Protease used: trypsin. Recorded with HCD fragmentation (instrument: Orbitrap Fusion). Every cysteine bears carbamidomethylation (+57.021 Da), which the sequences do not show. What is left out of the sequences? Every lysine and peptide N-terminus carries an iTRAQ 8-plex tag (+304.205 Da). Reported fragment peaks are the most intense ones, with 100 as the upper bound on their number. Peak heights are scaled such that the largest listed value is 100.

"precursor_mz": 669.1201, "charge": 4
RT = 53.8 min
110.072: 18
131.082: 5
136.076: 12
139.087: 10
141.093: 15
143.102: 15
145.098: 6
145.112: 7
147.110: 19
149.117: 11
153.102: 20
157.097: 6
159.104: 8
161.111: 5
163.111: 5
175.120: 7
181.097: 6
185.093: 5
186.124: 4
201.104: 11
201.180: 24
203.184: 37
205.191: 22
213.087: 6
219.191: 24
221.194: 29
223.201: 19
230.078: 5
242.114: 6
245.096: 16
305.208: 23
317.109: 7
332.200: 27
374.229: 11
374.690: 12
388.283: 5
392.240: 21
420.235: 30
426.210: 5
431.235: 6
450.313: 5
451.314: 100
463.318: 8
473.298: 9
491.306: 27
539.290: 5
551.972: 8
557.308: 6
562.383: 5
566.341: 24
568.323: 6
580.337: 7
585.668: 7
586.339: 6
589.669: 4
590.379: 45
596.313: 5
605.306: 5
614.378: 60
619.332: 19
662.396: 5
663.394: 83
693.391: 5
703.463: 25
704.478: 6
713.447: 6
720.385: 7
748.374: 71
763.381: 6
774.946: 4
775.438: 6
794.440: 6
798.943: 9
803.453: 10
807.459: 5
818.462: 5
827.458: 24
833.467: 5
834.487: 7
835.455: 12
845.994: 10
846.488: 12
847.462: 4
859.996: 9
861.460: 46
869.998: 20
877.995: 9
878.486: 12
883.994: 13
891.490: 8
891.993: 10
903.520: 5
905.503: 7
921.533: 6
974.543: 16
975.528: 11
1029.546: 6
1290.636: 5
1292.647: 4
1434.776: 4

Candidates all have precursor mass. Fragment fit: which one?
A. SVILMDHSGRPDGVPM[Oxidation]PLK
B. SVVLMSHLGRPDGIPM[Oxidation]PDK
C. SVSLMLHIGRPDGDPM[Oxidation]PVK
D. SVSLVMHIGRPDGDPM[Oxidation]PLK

Answer: B
Matches among the b and y ions: 3 for A, 16 for B, 4 for C and 9 for D.

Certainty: 99%
Marked peaks: 451.314 = y1, 566.341 = y2, 663.394 = y3, 332.200 = y3++, 539.290 = y7++, 392.240 = b1, 491.306 = b2, 590.379 = b3, 703.463 = b4, 834.487 = b5, 921.533 = b6, 586.339 = b8++, 798.943 = b12++, 827.458 = b13++, 551.972 = b13+++, 883.994 = b14++, 589.669 = b14+++, 473.298 = b2-H2O, 903.520 = b6-H2O, 818.462 = b13-H2O++, 463.318 = a2, 562.383 = a3, 426.210 = int. GRPD, 110.072 = imm H